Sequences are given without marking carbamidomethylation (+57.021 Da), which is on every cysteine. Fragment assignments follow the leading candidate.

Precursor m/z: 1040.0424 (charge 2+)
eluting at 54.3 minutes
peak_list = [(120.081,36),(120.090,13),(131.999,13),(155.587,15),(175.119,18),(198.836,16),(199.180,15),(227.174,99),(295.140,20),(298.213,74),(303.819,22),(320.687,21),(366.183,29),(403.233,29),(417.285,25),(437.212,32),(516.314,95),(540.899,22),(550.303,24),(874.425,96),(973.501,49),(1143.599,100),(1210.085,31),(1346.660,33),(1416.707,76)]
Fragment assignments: immonium F = 120.08, y1 = 175.12, a2 = 199.18, b2 = 227.17, b3 = 298.21, int AFF = 366.18, y3 = 403.23, y4 = 516.31, y7 = 874.43, y8 = 973.50, y10 = 1143.60, y13 = 1416.71
Candidate peptides:
1. ILAFFAASDGIVNEN(deam)LVER [0.90]
2. ILAFFAASDGIVN(deam)ENLVER [0.10]
Positional isomers that this scan does not fully resolve.
Modified residues: deamidation on N15; Error: +0.9 ppm; Cleavages seen: 9 of 18; Protein's organism: Homo sapiens; Neutral mass: 2078.070 Da; Stretches of unproven order: F4-A6, A7-D9, G10-I11, N13-N15, V17-E18

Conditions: Sample source (organism): Homo sapiens. Ions fragmented via HCD.